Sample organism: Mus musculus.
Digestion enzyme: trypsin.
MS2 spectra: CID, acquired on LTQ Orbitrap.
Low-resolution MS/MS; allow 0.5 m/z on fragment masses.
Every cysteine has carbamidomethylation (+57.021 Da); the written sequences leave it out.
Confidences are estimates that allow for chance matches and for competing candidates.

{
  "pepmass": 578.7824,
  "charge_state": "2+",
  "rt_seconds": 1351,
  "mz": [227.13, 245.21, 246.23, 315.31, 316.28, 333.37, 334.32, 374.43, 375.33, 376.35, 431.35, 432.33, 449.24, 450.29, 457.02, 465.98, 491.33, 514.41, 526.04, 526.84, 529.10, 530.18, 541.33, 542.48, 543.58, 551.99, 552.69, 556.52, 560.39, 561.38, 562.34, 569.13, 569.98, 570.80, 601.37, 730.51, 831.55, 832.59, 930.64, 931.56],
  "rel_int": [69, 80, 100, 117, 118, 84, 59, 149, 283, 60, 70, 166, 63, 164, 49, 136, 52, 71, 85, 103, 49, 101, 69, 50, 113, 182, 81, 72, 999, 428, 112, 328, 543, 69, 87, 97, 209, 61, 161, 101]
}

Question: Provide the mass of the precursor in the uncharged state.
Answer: 1155.550 Da = 2 × (m/z − 1.00728).

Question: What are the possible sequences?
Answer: PEVTESHTTR
How sure: confident, 99%

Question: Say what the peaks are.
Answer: precursor-H2O++ (569.98) | y7 (831.55) | y8 (930.64) | y8++ (465.98) | y8 13C (931.56) | y6 (730.51) | y5 (601.37) | b5 (556.52) | y4 (514.41) | b2 (227.13) | y7 13C (832.59) | y8-H2O++ (457.02)

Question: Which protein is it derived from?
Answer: Microtubule-associated protein 1A (Map1a, Q9QYR6), residues 1906 to 1915.

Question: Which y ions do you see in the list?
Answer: y4, y5, y6, y7 and y8.

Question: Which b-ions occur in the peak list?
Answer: b2 and b5.